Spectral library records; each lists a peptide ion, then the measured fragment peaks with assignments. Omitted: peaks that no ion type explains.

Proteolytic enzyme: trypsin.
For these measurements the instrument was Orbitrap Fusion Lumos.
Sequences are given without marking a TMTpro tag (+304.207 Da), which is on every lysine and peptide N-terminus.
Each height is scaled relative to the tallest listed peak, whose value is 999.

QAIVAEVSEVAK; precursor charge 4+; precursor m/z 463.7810
433.274	462	b1
451.320	961	y1
504.312	999	b2
522.357	805	y2
617.395	714	b3
621.423	188	y3
716.463	350	b4
916.546	200	b6
Match confidence: 99%

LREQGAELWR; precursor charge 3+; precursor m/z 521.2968
159.091	820	imm W
175.119	999	y1
287.703	130	b2^2+
305.215	84	cleaved tag
344.170	374	y2-17
361.198	307	y2
418.298	265	b1
436.253	78	b5-17^2+
474.281	517	y3
480.283	115	b6^2+
544.803	832	b7^2+
557.371	277	b2-17
601.347	408	b8^2+
601.846	429	b8^2+ iso1
603.323	249	y4
731.382	523	y6
842.419	162	y7-17
859.441	211	y7
970.465	78	y8-18
988.485	288	y8
1088.598	251	b7
1127.558	221	y9-17
1201.692	118	b8
Match confidence: 99%

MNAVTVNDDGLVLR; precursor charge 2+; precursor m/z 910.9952
175.119	203	y1
436.255	252	b1
557.375	999	y5
621.334	214	b3
672.402	479	y6
720.409	215	b4
821.445	214	b5
902.492	448	prec-17^2+
1264.621	242	b9
Match confidence: 99%

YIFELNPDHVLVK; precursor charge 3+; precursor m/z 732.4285
110.071	373	imm H
120.080	47	imm F
209.139	85	internal HV-28
213.087	69	internal PD
228.134	32	internal LN
237.134	91	internal HV
253.093	28	internal DH
277.118	48	internal FE
305.214	84	cleaved tag
350.145	202	internal PDH
350.218	37	internal HVL
440.282	56	a1
449.214	85	internal PDHV
450.303	95	y5^2+
451.319	691	y1
468.277	296	b1
550.387	588	y2
553.364	26	a2
556.343	70	y7^2+
562.297	81	internal PDHVL
581.361	417	b2
613.365	21	y8^2+
663.471	999	y3
717.371	316	b9^2+
728.429	285	b3
762.540	326	y4
766.907	145	b10^2+
823.446	67	b11^2+
823.949	102	b11^2+ iso1
829.479	75	a4
857.471	644	b4
872.981	34	b12^2+
873.491	40	b12^2+ iso1
899.599	117	y5
942.562	36	a5
970.555	321	b5
1056.603	65	a6
1084.598	429	b6
1111.678	99	y7
1181.652	14	b7
1225.717	26	y8
1279.657	23	b8-17
1296.677	277	b8
1338.798	13	y9
1433.746	19	b9
Match confidence: 99%

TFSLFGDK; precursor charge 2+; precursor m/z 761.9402
305.214	412	cleaved tag
406.260	562	b1
451.320	999	y1
553.331	234	b2
566.343	100	y2
623.367	578	y3
640.363	546	b3
725.448	198	a4
735.436	131	b4-18
753.444	475	b4
770.437	450	y4
883.521	317	y5
900.516	527	b5
970.546	176	y6
1072.559	297	b7
1117.619	269	y7
Match confidence: 99%

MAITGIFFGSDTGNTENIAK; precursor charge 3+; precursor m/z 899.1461
120.081	120	imm F
273.118	77	internal TGN
305.214	118	cleaved tag
436.255	107	b1
451.319	577	y1
507.290	225	b2
522.356	999	y2
620.374	297	b3
635.440	298	y3
721.421	214	b4
749.484	278	y4
778.441	660	b5
891.525	768	b6
1038.594	285	b7
1185.661	183	b8
Match confidence: 99%